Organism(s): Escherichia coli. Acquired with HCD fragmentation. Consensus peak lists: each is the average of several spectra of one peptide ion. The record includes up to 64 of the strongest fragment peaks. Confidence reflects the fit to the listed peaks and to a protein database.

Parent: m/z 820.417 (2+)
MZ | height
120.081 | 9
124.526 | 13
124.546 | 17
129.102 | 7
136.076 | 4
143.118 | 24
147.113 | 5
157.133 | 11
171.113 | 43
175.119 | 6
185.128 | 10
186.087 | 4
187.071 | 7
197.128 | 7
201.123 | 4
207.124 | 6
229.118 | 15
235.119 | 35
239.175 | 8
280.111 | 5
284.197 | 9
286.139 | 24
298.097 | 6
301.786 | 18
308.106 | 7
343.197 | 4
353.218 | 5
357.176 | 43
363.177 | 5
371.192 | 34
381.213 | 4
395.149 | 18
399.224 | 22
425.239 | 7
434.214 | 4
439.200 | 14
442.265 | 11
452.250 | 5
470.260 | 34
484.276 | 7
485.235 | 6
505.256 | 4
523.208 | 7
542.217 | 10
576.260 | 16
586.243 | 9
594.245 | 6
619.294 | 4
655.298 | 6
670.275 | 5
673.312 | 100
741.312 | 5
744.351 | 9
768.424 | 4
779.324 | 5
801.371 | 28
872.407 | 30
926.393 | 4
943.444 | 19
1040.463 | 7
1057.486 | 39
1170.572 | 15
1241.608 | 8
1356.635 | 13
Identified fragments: 120.081 (imm(F)); 143.118 (a2); 157.133 (AI-28 internal); 171.113 (b2); 185.128 (AI internal); 186.087 (NA internal); 187.071 (DA internal); 201.123 (ID-28 internal); 207.124 (PH-28 internal); 229.118 (ID internal); 235.119 (PH internal); 280.111 (C(+57.02)F-28 internal); 284.197 (b3); 298.097 (HC(+57.02) internal); 308.106 (C(+57.02)F internal); 363.177 (GAPH internal); 371.192 (AIDA internal); 381.213 (b4-18); 395.149 (PHC(+57.02) internal); 399.224 (b4); 439.200 (y3); 442.265 (a5); 452.250 (b5-18); 470.260 (b5); 542.217 (PHC(+57.02)F internal); 576.260 (y4); 673.312 (y5); 744.351 (y6); 768.424 (b8); 801.371 (y7); 872.407 (y8); 943.444 (y9); 1040.463 (y10-17); 1057.486 (y10); 1170.572 (y11); 1241.608 (y12); 1356.635 (y13)
Possible sequences:
1. VAIDAINAAGAPHC(+57.02)FL	0.99
Mods: carbamidomethylation on C14; Formula: C73H114N20O21S; Calculated mass: 1638.8188 Da; Intensity explained: 73%; Bonds covered: 12 of 15; Protein match: Phospho-2-dehydro-3-deoxyheptonate aldolase, Phe-sensitive (aroG, P0AB91); Position in protein: 195-210; Species: Escherichia coli